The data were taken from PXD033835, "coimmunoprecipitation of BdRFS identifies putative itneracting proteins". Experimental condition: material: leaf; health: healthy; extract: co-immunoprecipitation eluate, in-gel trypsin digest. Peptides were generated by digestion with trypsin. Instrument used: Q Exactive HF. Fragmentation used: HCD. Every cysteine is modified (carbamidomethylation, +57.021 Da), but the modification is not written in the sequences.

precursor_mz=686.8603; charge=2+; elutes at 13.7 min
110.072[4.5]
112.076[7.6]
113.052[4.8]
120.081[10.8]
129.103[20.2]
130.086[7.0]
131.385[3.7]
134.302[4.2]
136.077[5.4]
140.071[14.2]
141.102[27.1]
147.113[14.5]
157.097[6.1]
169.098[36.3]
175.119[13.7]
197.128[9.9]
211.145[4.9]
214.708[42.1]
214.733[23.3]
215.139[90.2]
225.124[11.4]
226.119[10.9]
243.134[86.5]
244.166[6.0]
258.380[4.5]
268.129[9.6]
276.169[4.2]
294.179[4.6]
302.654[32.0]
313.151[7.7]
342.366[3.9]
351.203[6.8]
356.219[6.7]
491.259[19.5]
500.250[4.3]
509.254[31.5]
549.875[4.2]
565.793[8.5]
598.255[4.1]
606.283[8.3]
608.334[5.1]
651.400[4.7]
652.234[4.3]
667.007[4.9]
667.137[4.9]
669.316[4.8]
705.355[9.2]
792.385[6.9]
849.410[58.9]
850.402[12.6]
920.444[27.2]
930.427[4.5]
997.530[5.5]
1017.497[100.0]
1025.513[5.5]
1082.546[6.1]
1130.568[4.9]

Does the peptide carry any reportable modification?
The answer is no.

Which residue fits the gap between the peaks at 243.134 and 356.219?
The difference is 113.085, which corresponds to leucine or isoleucine (L/I), residue mass 113.084.

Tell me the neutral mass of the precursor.
In daltons, 1371.706, from (m/z − 1.00728) × 2.

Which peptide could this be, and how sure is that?
EILPAGSVDNTTR
Posterior probability: 0.99

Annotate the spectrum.
175.119  y_1
276.169  y_2
491.259  y_4
606.283  y_5
705.355  y_6
792.385  y_7
849.410  y_8
920.444  y_9
1017.497  y_10
509.254  y_10^2
1130.568  y_11
565.793  y_11^2
243.134  b_2
356.219  b_3
500.250  y_10-H2O^2
225.124  b_2-H2O
215.139  a_2
141.102  internal-PA-CO
169.098  internal-PA
211.145  internal-LP
226.119  internal-PAG
313.151  internal-PAGS

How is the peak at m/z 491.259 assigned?
Identity of m/z 491.259: y_4 - the last 4 residues (NTTR), charge 1+.